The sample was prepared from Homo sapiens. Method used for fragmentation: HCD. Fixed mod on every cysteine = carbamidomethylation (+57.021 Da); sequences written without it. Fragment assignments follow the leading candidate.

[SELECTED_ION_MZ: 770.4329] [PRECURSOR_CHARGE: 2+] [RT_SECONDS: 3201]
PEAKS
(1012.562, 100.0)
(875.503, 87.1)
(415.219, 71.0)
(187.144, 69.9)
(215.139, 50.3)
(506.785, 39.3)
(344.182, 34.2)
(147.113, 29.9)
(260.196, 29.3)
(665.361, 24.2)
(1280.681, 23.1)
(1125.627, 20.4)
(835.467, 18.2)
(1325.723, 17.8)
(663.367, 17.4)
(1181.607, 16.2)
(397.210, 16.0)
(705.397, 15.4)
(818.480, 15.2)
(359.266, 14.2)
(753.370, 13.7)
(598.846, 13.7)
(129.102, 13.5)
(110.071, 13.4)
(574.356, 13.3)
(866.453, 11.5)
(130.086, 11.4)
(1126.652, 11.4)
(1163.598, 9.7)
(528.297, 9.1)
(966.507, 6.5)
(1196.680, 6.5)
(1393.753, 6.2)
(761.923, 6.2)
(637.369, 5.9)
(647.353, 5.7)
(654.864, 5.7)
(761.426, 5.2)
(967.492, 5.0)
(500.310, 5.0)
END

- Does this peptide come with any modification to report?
  No, there is none to report.

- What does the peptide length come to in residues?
  Peptide length = 14 residues.

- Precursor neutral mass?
  Using (m/z − 1.00728) × 2, the mass is 1538.851 Da.

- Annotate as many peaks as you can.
  y1 +K 147.113
y2 +I 260.196
y3 +V 359.266
y5 +SQ 574.356
y6 +M 705.397
y7 +L 818.480
y8 +G 875.503
y9 +H 1012.562
y9(2+) 506.785
y11 +AI 1196.680
y11(2+) 598.846
y12 +E 1325.723
y12(2+) 663.367
b2 +TI 215.139
b3 +E 344.182
b4 +A 415.219
b5 +I 528.297
b6 +H 665.361
b8 +GL 835.467
b9 +M 966.507
b11 +SQ 1181.607
b13 +VI 1393.753
y1-18 129.102
y1-17 130.086
b4-18 397.210
b6-18 647.353
b11-18 1163.598
a2 187.144
a5 500.310
a6 637.369
precursor-18(2+) 761.426
precursor-17(2+) 761.923
immonium H 110.071

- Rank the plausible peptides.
  - TIEAIHGLMSQVIK (high, 99%)

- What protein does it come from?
  COP9 signalosome complex subunit 5 (COPS5, Q92905), residues 311 to 324.

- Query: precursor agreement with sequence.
  The deviation from the calculated m/z of 770.4318 is +1.4 ppm.

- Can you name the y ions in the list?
  y1, y2, y3, y5, y6, y7, y8, y9, y11 and y12.